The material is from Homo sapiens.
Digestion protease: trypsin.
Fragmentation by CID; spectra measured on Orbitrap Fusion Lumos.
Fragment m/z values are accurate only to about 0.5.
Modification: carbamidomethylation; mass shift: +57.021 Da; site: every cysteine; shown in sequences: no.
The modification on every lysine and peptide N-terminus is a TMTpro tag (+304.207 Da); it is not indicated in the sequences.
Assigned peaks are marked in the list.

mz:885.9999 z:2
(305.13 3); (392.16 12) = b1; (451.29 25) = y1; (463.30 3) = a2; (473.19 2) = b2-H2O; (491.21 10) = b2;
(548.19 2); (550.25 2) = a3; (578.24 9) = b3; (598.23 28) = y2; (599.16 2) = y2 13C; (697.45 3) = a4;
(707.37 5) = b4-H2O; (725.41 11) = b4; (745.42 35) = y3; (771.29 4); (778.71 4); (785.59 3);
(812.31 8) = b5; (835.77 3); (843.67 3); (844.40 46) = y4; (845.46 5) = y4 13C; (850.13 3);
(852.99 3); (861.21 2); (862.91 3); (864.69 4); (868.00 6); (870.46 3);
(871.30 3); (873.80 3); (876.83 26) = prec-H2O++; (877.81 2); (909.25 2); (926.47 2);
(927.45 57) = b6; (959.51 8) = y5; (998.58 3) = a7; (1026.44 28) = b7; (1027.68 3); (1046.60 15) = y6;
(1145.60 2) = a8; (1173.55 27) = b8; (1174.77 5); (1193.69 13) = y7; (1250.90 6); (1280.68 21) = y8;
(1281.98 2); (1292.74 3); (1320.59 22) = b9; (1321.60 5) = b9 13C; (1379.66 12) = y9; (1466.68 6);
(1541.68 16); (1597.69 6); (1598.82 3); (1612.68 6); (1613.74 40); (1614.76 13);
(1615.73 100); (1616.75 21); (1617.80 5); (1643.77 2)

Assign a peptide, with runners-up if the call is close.
SVSFSDVFFK, 99%